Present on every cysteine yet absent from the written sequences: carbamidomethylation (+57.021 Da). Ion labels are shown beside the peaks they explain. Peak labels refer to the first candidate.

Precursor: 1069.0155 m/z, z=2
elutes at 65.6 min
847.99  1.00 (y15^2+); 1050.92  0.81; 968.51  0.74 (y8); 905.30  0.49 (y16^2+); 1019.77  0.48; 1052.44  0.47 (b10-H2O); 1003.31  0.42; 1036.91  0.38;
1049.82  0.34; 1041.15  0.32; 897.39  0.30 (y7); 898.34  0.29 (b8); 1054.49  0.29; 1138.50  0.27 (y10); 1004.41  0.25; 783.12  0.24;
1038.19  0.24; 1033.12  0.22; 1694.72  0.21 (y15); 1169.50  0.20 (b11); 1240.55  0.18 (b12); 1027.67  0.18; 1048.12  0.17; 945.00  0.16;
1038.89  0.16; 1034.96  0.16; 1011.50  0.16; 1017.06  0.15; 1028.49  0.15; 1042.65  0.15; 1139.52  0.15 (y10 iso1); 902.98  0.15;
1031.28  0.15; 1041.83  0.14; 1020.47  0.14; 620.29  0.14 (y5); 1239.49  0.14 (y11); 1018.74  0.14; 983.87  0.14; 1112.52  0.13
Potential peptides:
* ITIDPDDQTAVANYAQVM(ox)R (confidence 0.90)
PTMs: oxidation on M18; Mass error: +0.3 ppm; Explained intensity: 42%; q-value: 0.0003; Observed mass: 2136.016 Da

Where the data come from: Proteolysis: trypsin. Fragment ions were generated by CID. Low-resolution MS/MS; allow 0.5 m/z on fragment masses.